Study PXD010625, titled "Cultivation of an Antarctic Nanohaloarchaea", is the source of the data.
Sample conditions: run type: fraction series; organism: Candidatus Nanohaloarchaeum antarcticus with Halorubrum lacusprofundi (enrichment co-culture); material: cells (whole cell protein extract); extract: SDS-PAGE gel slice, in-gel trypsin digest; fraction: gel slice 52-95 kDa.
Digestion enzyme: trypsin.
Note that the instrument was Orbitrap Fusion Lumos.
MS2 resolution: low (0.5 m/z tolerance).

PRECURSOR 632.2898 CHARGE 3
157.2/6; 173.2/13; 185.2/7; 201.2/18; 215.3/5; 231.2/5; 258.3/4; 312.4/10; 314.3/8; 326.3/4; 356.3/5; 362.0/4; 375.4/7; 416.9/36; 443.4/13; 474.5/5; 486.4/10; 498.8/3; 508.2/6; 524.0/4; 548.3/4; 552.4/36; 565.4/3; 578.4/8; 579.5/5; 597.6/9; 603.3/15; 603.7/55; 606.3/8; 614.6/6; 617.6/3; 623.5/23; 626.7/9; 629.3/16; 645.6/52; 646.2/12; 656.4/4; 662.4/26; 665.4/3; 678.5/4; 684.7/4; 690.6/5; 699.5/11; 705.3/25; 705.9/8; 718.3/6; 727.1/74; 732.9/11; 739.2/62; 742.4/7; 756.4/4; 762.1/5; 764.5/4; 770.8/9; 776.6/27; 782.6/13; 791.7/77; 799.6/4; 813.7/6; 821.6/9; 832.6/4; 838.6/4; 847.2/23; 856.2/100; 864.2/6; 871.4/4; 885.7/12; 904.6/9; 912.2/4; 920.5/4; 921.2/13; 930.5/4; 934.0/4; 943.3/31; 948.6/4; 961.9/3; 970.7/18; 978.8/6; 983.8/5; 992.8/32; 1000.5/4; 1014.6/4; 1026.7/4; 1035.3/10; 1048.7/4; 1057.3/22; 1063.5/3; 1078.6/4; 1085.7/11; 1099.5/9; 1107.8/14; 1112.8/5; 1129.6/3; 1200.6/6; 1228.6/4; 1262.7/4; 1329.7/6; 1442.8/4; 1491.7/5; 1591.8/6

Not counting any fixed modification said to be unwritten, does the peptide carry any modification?
None to report.

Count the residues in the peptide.
Residue count: 16.

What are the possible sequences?
1) SPEEYWGVDERGDLSR	very strong, 99%

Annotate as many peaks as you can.
* 856.2 = y14++
* 791.7 = y13++
* 727.1 = y12++
* 603.7 = y15+++
* 645.6 = y11++
* 416.9 = y7++
* 552.4 = y10++
* 782.6 = y13-H2O++
* 443.4 = b4+
* 904.6 = y15++
* 626.7 = precursor-H2O+++
* 314.3 = b3+
* 606.3 = b5+
* 375.4 = y3+
* 185.2 = b2+
* 832.6 = y7+
* 1063.5 = b9+

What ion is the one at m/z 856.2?
The peak at m/z 856.2 is the ion y14++, which here means the last 14 residues (EEYWGVDERGDLSR), charge 2+.

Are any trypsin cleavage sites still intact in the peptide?
The enzyme failed to cut after R11, giving a count of 1.

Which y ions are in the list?
y3, y7, y10, y11, y12, y13, y14 and y15.